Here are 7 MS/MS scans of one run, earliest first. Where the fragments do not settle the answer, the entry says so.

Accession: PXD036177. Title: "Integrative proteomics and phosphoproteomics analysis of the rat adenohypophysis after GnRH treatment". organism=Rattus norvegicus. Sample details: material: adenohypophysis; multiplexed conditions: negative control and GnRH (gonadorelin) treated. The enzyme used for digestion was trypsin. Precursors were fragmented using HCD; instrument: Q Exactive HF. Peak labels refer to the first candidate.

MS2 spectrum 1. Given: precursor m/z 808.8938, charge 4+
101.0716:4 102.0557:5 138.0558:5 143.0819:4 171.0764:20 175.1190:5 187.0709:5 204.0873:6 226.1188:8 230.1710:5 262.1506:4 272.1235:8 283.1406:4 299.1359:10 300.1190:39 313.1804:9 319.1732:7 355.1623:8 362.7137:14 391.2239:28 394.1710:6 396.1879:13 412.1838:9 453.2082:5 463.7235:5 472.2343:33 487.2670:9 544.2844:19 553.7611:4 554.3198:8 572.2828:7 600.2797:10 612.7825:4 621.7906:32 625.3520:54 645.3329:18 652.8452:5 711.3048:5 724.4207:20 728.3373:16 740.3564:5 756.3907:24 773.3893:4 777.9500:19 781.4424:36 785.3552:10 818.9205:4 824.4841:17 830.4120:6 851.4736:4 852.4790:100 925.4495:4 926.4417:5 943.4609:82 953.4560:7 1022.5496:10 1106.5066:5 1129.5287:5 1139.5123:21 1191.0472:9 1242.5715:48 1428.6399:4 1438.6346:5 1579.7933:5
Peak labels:
101.0716  Imm-Q
102.0557  Imm-E
143.0819  int P[+15.9949]G-28
171.0764  int P[+15.9949]G
175.1190  y1
187.0709  int GE
226.1188  int PQ
230.1710  tag ion
262.1506  y2
283.1406  int GPQ
299.1359  int P[+15.9949]GQ
300.1190  int GEP[+15.9949]
319.1732  y3
355.1623  int PAGE
396.1879  int P[+15.9949]GPQ
453.2082  int P[+15.9949]GPQG
463.7235  y10-17(2+)
472.2343  y10(2+)
487.2670  y5
544.2844  y6
554.3198  b4
600.2797  int P[+15.9949]GPQGF
612.7825  y13-18(2+)
621.7906  y13(2+)
625.3520  b5
645.3329  y7
724.4207  b6
773.3893  y8
781.4424  b7
824.4841  a8
830.4120  y9
852.4790  b8
925.4495  y10-18
926.4417  y10-17
943.4609  y10
1022.5496  b10
1129.5287  y12
1191.0472  y25(2+)
1242.5715  y13
1428.6399  y15
Interpretation: [+229.1629]-GPP[+15.9949]GAVGAP[+15.9949]GPQGFQGPAGEP[+15.9949]GEP[+15.9949]GQTGPAGSR
Estimated confidence: 70%
Also possible: none found

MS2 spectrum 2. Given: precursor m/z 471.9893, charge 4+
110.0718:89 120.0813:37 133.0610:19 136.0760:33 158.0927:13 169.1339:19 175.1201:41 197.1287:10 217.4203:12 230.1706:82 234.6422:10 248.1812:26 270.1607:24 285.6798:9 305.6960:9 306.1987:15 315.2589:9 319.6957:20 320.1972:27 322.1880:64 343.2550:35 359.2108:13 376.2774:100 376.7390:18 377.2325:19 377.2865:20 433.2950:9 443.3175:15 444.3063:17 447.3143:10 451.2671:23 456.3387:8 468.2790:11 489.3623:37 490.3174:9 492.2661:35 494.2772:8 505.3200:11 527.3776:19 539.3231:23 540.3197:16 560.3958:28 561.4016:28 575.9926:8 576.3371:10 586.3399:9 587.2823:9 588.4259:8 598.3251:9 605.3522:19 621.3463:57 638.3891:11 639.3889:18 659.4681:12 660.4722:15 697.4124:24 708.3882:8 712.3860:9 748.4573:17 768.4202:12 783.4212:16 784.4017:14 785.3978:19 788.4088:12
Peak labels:
110.0718  Imm-H
120.0813  Imm-F
136.0760  Imm-Y
230.1706  tag ion
376.2774  y1
494.2772  b2
587.2823  y8(2+)
697.4124  y4
712.3860  b4
783.4212  b5
Interpretation: [+229.1629]-YTFAAHMDGTYK[+229.1629] and a sodium ion in place of a proton (+21.982 Da), position not fixed by the fragments
Estimated confidence: 30%
Also possible: none found

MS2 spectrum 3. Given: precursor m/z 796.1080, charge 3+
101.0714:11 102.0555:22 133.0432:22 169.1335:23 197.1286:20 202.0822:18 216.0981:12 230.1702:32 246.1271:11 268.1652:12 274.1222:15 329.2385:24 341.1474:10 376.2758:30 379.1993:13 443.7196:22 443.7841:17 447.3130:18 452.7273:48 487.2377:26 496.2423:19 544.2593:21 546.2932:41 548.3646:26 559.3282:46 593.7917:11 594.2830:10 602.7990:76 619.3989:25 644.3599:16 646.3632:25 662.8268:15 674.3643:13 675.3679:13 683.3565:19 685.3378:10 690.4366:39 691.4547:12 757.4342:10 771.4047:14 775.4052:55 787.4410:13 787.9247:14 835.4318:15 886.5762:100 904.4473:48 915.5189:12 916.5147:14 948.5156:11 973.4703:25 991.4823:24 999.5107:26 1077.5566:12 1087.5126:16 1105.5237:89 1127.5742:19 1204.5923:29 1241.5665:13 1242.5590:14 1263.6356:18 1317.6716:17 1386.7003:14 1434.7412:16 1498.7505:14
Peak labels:
101.0714  Imm-Q
230.1702  tag ion
376.2758  y1
443.7841  y7(2+)
447.3130  y2
546.2932  b3
548.3646  y3
619.3989  y4
690.4366  y5
771.4047  b5
999.5107  b7
1127.5742  b8
1498.7505  b12
Interpretation: [+229.1629]-AMNPQDLQNTGVPVAATAK[+229.1629] via the M+2 peak
Estimated confidence: 99%
Also possible: none found
Calculated monoisotopic mass: 2383.2935 Da | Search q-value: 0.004 | Order taken from the database: A1-N3, P4-Q5, D6-L7, N9-V12, P13-V14

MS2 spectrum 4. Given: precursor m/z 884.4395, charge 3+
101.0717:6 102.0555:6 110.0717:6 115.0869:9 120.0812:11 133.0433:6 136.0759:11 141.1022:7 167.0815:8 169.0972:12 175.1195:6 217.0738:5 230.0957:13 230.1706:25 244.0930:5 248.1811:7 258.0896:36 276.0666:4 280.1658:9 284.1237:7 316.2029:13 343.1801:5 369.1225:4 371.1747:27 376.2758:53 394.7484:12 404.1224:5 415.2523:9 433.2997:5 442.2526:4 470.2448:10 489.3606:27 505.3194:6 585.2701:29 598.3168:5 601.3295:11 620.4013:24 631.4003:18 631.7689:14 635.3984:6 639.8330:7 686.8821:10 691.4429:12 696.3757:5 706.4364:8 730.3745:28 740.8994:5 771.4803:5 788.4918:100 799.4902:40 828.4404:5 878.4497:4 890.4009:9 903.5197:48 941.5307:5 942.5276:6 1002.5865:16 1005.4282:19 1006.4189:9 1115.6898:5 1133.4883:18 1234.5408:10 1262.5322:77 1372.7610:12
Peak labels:
101.0717  Imm-Q
102.0555  Imm-E
133.0433  Imm-C(cam)
141.1022  int PA-28
169.0972  int PA
230.1706  tag ion
244.0930  int DQ
276.0666  int C[+57.0215]D
284.1237  int DPA
376.2758  y1
394.7484  y5(2+)
404.1224  int C[+57.0215]DQ
415.2523  b2
489.3606  y2
601.3295  b3
620.4013  y3
691.4429  y4
730.3745  b4
788.4918  y5
890.4009  b5
903.5197  y6
1002.5865  y7
1005.4282  b6
1133.4883  b7
1234.5408  a8
1262.5322  b8
Interpretation: [+229.1629]-GQWEC[+57.0215]DQEP[+15.9949]C[+57.0215]LVDPAMIK[+229.1629] via the M+1 peak
Estimated confidence: 90%
Also possible: none found
Calculated monoisotopic mass: 2649.2643 Da | Taxon: Rattus norvegicus | Order taken from the database: G1-Q2, P9-L11

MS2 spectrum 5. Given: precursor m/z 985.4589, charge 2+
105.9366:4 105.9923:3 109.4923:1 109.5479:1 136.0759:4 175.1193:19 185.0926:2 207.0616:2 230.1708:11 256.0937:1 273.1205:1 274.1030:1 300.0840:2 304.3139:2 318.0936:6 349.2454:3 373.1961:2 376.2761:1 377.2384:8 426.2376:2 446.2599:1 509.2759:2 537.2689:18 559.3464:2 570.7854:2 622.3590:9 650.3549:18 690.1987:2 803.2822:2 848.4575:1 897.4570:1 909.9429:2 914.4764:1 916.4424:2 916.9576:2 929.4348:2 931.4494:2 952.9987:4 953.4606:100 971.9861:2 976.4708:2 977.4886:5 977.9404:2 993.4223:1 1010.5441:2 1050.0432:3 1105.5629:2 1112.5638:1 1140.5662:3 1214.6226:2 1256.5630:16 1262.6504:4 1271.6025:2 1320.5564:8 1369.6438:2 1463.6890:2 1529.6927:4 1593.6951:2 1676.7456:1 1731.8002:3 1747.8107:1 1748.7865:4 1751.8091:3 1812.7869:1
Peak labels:
136.0759  Imm-Y
175.1193  y1
230.1708  tag ion
273.1205  y2-17
349.2454  a1
377.2384  b1
509.2759  a2
537.2689  b2
622.3590  a3
650.3549  b3
848.4575  b5
953.4606  precursor-64(2+)
977.4886  b6
993.4223  y7
1112.5638  a7
1140.5662  b7
1256.5630  y10-64
1271.6025  b8
1320.5564  y10
1369.6438  y11-64
1593.6951  y12
1731.8002  b12-64
Interpretation: [+229.1629]-FC[+57.0215]IPTEYMM[+15.9949]YVDR
Estimated confidence: 95%
Also possible: [+229.1629]-FC[+57.0215]IPTEYM[+15.9949]MYVDR (5%)
Calculated monoisotopic mass: 1968.8987 Da | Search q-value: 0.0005 | Taxon: Rattus norvegicus | Order taken from the database: P4-T5, M9-D12

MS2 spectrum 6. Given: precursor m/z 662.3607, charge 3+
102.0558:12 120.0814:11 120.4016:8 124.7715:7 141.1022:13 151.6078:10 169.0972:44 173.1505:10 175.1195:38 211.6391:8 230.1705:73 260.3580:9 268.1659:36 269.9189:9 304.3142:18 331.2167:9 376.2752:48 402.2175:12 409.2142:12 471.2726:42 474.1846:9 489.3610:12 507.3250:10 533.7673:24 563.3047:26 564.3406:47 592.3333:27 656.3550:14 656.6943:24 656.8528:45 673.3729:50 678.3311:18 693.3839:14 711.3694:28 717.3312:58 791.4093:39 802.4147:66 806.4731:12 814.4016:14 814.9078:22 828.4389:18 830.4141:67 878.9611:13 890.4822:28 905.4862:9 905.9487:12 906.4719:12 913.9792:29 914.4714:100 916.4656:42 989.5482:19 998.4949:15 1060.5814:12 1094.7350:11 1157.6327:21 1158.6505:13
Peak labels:
102.0558  Imm-E
230.1705  tag ion
331.2167  b1
376.2752  y1
471.2726  y6(2+)
507.3250  y2
564.3406  y3
592.3333  y8(2+)
656.3550  precursor-18(3+)
656.6943  precursor-17(3+)
656.8528  y9(2+)
673.3729  b4
802.4147  b5
828.4389  y5
1157.6327  b8
Interpretation: [+229.1629]-TLNDELEIIEGMK[+229.1629] and a sodium ion in place of a proton (+21.982 Da), position not fixed by the fragments
Estimated confidence: 90%
Also possible: none found
Taxon: Rattus norvegicus

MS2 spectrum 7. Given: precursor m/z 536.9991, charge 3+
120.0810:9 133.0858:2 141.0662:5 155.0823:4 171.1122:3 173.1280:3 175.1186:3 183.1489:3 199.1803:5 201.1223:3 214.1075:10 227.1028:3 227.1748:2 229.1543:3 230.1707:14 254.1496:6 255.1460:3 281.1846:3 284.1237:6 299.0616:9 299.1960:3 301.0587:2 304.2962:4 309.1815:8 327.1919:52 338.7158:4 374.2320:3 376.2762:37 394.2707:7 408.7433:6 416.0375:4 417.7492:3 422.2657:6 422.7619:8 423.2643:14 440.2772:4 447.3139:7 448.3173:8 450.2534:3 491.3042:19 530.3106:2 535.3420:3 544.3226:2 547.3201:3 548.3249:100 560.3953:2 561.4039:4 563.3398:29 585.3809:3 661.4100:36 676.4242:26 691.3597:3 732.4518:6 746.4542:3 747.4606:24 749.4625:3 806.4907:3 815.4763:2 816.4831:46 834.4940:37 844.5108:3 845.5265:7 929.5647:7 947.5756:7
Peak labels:
171.1122  int GL
173.1280  int SI-28
199.1803  int LL-28
201.1223  int SI
227.1748  int LL
230.1707  tag ion
376.2762  y1
450.2534  b2
491.3042  y2
530.3106  y3-18
535.3420  a3
548.3249  y3
563.3398  b3
661.4100  y4
676.4242  b4
747.4606  b5
816.4831  b6-18
834.4940  b6
929.5647  b7-18
947.5756  b7
Interpretation: [+229.1629]-YGLLASILGDK[+229.1629] via the M+1 peak
Estimated confidence: 99%
Also possible: none found
Calculated monoisotopic mass: 1606.9700 Da | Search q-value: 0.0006 | Order taken from the database: Y1-G2